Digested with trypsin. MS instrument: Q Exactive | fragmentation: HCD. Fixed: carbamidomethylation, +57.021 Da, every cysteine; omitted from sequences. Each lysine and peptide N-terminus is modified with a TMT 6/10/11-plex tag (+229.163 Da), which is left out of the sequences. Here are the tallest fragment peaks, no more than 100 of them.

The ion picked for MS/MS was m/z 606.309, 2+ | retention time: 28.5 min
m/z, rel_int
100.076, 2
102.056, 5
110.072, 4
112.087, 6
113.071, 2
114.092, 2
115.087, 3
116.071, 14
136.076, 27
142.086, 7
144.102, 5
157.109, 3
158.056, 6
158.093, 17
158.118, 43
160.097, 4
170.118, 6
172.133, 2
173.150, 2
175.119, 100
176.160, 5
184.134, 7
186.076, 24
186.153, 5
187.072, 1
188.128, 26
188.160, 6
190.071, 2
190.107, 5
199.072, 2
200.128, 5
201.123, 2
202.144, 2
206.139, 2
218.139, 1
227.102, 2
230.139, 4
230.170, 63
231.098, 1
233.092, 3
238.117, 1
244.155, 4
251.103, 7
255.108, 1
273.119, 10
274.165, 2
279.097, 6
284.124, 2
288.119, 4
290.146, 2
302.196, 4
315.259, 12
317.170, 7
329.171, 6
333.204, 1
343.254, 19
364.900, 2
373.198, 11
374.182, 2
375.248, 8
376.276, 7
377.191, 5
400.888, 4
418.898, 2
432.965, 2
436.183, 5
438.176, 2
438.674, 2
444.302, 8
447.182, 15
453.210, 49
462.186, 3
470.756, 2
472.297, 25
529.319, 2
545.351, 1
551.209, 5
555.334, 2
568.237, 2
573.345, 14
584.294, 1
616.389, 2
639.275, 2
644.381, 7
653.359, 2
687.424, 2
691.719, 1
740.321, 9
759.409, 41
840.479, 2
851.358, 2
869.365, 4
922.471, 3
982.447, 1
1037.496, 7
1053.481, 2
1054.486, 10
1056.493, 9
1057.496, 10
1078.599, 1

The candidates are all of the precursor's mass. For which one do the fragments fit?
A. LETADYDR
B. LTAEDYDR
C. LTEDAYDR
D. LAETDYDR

Pick A, LETADYDR.

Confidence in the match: firm, 99%
Fragment annotation:
- Imm-E, 102.056
- Imm-R-NH3, 112.087
- Imm-Y, 136.076
- y1-H2O, 157.109
- y1-NH3, 158.093
- y1, 175.119
- int AD, 187.072
- cleaved tag, 230.170
- int ET, 231.098
- int DY-CO, 251.103
- y2-NH3, 273.119
- int DY, 279.097
- int TAD, 288.119
- y2, 290.146
- a1, 315.259
- b1, 343.254
- y3-NH3, 436.183
- a2, 444.302
- y3, 453.210
- b2, 472.297
- a3, 545.351
- y4-NH3, 551.209
- b3-H2O, 555.334
- y4, 568.237
- b3, 573.345
- a4, 616.389
- y5, 639.275
- b4, 644.381
- y6, 740.321
- b5, 759.409
- y7-H2O, 851.358
- y7, 869.365
- b6, 922.471
- b7, 1037.496